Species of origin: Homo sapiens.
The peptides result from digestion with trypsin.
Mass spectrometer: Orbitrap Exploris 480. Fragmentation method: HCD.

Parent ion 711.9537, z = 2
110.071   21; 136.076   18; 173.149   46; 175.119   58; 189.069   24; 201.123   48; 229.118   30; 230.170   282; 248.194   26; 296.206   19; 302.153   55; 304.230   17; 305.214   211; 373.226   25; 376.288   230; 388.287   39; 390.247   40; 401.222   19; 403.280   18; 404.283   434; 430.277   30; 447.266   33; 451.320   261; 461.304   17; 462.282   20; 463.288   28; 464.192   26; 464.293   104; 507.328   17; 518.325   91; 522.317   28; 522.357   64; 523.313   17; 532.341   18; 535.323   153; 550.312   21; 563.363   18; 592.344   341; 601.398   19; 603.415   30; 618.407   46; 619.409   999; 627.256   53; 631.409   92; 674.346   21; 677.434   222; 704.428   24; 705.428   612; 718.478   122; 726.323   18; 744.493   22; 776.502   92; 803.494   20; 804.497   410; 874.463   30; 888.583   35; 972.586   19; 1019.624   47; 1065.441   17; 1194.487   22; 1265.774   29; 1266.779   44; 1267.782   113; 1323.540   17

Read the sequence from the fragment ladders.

Precursor: m/z 711.9537; charge: 2+; neutral mass: 1421.893 Da.

With water plus a proton (19.018) as the starting point, the y ladder from the C-terminus reads:
y1 451.320: +432.302 = K(+304.21)
y2 522.357: +71.037 = A
y3 619.409: +97.052 = P
y4 718.478: +99.069 = V
y6 888.583: +170.105 = a gap that could be A + V, or G + L/I
y7 1019.624: +131.041 = M
What is left from the last y ion to MH+: 403.28 = V with the terminal +304.21

Take a proton (1.007) as the start and read the b series from the N-terminus:
b1 404.283: +403.276 = V with the terminal +304.21
b2 535.323: +131.040 = M
b3 592.344: +57.021 = G
b4 705.428: +113.084 = L/I
b5 804.497: +99.069 = V
b7 972.586: +168.089 = a gap that could be A + P
Difference between MH+ less water and the last b ion: 432.30 = K(+304.21)

The matched peptide reads [TMTpro]-VMGLVPAK[TMTpro] and has a calculated mass of 1421.893 Da. The masses do not tell L from I, so that choice is not read from the ladders.

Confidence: very strong
Ion assignments:
- y1+, 451.320
- y2+, 522.357
- y3+, 619.409
- y4+, 718.478
- y6+, 888.583
- y7+, 1019.624
- b1+, 404.283
- b2+, 535.323
- b3+, 592.344
- b4+, 705.428
- b5+, 804.497
- b7+, 972.586
- y3-H2O+, 601.398
- a1+, 376.288
- a2+, 507.328
- a4+, 677.434
- a5+, 776.502
- int(MG), 189.069
- int(MGL), 302.153
- int(MGLV), 401.222
- whole tag, 305.214
Probably co-isolated: [TMTpro]-GVGIISEGNETVEDIAAR, 3+, precursor 712.05. Ions: y1+ 175.119, y4+ 430.277, b2+ 461.304, b3+ 518.325, b4+ 631.409, y6+ 674.346, b5+ 744.493, y8+ 874.463